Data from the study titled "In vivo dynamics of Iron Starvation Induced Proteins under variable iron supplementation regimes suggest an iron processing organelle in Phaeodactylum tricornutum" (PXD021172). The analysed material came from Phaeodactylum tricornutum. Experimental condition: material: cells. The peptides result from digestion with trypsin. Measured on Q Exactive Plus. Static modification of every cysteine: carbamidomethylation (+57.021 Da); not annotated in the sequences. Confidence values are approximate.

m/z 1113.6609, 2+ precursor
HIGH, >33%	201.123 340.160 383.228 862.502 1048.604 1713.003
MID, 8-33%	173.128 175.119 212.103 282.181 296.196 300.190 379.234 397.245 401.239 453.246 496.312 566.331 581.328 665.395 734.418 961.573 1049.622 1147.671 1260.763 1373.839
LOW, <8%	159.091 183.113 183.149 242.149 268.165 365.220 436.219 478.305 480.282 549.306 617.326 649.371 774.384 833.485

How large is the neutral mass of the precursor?
2225.307 Da, calculated as (m/z − 1.00728) × 2.

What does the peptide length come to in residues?
Length: 21 residues.

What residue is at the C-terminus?
Lysine (K).

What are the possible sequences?
TVVTLPNQLLVSVPALTSFVK, 99%

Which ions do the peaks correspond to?
480.282  y4
581.328  y5
862.502  y8
961.573  y9
1048.604  y10
1147.671  y11
1260.763  y12
1373.839  y13
1713.003  y16
201.123  b2
300.190  b3
401.239  b4
183.113  b2-H2O
282.181  b3-H2O
383.228  b4-H2O
496.312  b5-H2O
173.128  a2
212.103  int. PN
242.149  int. QL
268.165  int. VPA
340.160  int. PNQ
453.246  int. LPNQ
566.331  int. PNQLL
617.326  int. PALTSF
665.395  int. PNQLLV